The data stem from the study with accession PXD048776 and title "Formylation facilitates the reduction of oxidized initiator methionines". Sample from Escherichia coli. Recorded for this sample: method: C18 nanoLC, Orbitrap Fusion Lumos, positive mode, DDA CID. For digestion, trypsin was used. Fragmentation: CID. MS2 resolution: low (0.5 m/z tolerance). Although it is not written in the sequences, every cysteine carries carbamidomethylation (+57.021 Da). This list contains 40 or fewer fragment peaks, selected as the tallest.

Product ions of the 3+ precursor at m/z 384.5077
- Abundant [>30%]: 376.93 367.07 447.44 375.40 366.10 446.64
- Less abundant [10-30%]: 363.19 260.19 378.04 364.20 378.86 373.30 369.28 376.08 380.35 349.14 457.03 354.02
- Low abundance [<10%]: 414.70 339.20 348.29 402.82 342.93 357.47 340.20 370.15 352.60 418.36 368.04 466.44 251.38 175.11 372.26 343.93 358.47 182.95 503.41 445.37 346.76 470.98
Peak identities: y2 (260.19) | y6++ (366.10) | y3 (375.40) | b6-H2O++ (380.35) | b7++ (446.64)
Match: M[Oxidation]HHAM[Oxidation]HDLK (0.80)